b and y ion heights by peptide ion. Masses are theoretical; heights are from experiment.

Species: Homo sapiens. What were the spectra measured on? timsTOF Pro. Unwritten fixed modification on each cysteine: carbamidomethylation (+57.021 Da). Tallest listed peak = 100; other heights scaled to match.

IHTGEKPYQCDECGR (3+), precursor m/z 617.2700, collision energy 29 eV
• 251.150 → 87 <b2>
• 352.198 → 53 <b3>
• 521.214 → 57 <y4>
• 636.241 → 36 <y5>
• 749.806 → 80 <y12^2+>
• 763.410 → 17 <b7>
• 796.271 → 16 <y6>
• 800.330 → 100 <y13^2+>
• 1087.393 → 33 <y8>
• 1184.446 → 26 <y9>
• 1312.541 → 45 <y10>

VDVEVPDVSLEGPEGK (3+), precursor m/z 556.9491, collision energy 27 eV
• 314.171 → 57 <b3>
• 443.214 → 72 <b4>
• 487.251 → 78 <y5>
• 542.282 → 42 <b5>
• 564.283 → 73 <y11^2+>
• 616.294 → 57 <y6>
• 639.335 → 50 <b6>
• 729.378 → 81 <y7>
• 754.362 → 53 <b7>
• 816.410 → 100 <y8>
• 853.430 → 53 <b8>
• 915.478 → 53 <y9>
• 940.462 → 67 <b9>
• 1030.505 → 36 <y10>

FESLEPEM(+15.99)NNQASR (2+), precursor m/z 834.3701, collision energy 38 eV
• 262.151 → 29 <y2>
• 277.118 → 62 <b2>
• 364.150 → 100 <b3>
• 477.234 → 41 <b4>
• 606.277 → 36 <b5>
• 689.333 → 6 <y6>
• 832.372 → 47 <b7>
• 836.368 → 31 <y7>
• 965.411 → 68 <y8>
• 1062.463 → 99 <y9>
• 1191.506 → 25 <y10>
• 1304.590 → 86 <y11>
• 1406.589 → 60 <b12>

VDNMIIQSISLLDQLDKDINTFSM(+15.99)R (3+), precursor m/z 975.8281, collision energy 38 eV
• 329.146 → 72 <b3>
• 460.186 → 81 <b4>
• 573.270 → 52 <b5>
• 621.793 → 74 <y10^2+>
• 686.354 → 66 <b6>
• 814.413 → 57 <b7>
• 856.420 → 85 <y14^2+>
• 956.478 → 94 <y16^2+>
• 1013.020 → 19 <y17^2+>
• 1014.529 → 21 <b9>
• 1021.527 → 60 <b18^2+>
• 1056.536 → 50 <y18^2+>
• 1120.565 → 100 <y19^2+>
• 1177.107 → 67 <y20^2+>
• 1233.649 → 67 <y21^2+>

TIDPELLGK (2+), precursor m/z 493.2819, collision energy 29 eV
• 204.134 → 54 <y2>
• 317.218 → 50 <y3>
• 330.166 → 29 <b3>
• 427.219 → 23 <b4>
• 430.302 → 26 <y4>
• 559.345 → 63 <y5>
• 656.398 → 100 <y6>
• 771.425 → 60 <y7>
• 884.509 → 31 <y8>

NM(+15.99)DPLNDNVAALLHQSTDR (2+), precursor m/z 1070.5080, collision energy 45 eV
• 474.165 → 50 <b4>
• 587.249 → 61 <b5>
• 606.284 → 45 <y5>
• 701.292 → 21 <b6>
• 743.343 → 100 <y6>
• 856.427 → 68 <y7>
• 930.362 → 43 <b8>
• 969.511 → 52 <y8>
• 1100.468 → 50 <b10>
• 1111.585 → 52 <y10>
• 1284.589 → 46 <b12>
• 1666.851 → 26 <y15>

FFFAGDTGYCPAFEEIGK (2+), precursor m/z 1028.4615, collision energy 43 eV
• 204.134 → 93 <y2>
• 295.144 → 95 <b2>
• 317.218 → 23 <y3>
• 442.213 → 77 <b3>
• 446.261 → 61 <y4>
• 513.250 → 96 <b4>
• 570.271 → 100 <b5>
• 685.298 → 44 <b6>
• 786.346 → 61 <b7>
• 843.367 → 74 <b8>
• 890.462 → 32 <y8>
• 1006.430 → 78 <b9>
• 1050.492 → 80 <y9>
• 1166.461 → 93 <b10>
• 1270.577 → 66 <y11>
• 1334.551 → 39 <b12>
• 1371.625 → 23 <y12>
• 1486.652 → 98 <y13>
• 1543.673 → 11 <y14>

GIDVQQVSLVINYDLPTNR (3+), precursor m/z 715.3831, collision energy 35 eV
• 286.140 → 20 <b3>
• 385.208 → 20 <b4>
• 487.262 → 87 <y4>
• 513.267 → 16 <b5>
• 600.346 → 100 <y5>
• 602.820 → 16 <y10^2+>
• 641.325 → 30 <b6>
• 715.373 → 71 <y6>
• 740.394 → 60 <b7>
• 816.441 → 15 <y14^2+>
• 827.426 → 19 <b8>
• 878.437 → 8 <y7>
• 940.510 → 32 <b9>
• 992.480 → 46 <y8>
• 1039.578 → 32 <b10>
• 1105.564 → 23 <y9>
• 1152.662 → 21 <b11>
• 1204.632 → 10 <y10>
• 1404.748 → 23 <y12>

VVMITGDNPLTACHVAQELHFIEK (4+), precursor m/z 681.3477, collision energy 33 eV
• 330.185 → 65 <b3>
• 337.187 → 73 <y5^2+>
• 389.239 → 27 <y3>
• 443.269 → 99 <b4>
• 536.308 → 98 <y4>
• 601.338 → 62 <b6>
• 673.367 → 100 <y5>
• 675.862 → 89 <y11^2+>
• 755.877 → 80 <y12^2+>
• 786.451 → 44 <y6>
• 830.408 → 49 <b8>
• 841.920 → 87 <y14^2+>
• 898.462 → 51 <y15^2+>
• 915.493 → 53 <y7>
• 946.988 → 86 <y16^2+>
• 1090.034 → 97 <y19^2+>
• 1114.589 → 44 <y9>
• 1140.557 → 74 <y20^2+>